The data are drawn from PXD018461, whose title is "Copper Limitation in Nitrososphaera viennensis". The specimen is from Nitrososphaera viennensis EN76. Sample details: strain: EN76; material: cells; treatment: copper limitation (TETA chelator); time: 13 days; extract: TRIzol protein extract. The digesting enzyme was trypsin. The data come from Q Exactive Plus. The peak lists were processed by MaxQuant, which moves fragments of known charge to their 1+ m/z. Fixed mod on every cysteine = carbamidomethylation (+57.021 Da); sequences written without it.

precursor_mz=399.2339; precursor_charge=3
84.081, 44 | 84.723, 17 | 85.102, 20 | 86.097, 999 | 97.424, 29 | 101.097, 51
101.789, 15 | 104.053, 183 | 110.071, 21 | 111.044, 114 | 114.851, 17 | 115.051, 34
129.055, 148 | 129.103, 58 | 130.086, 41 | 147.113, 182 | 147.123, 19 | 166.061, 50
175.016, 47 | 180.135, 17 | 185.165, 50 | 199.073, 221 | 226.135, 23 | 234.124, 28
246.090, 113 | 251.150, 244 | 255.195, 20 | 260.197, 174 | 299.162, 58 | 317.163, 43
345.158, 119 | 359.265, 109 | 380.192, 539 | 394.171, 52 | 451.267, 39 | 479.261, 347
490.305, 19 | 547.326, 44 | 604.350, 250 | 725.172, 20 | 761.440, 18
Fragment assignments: 147.113 [y1 +K], 260.197 [y2 +I], 359.265 [y3 +V], 180.135 [y3^2+], 490.305 [y4 +M], 547.326 [y5 +G], 604.350 [y6 +G], 251.150 [b2 +IH], 380.192 [b3 +E], 479.261 [b4 +V], 129.103 [y1-H2O], 130.086 [y1-NH3], 451.267 [a4], 115.051 [internal-GG], 246.090 [internal-GGM], 345.158 [internal-GGMV], 84.081 [K-NH3 immonium], 86.097 [L/I immonium], 104.053 [M immonium], 110.071 [H immonium]
Peptide: IHEVLGGMVIK
Match confidence: 99%
Other contenders: none in contention
Mods: none | Theoretical neutral mass: 1194.6795 Da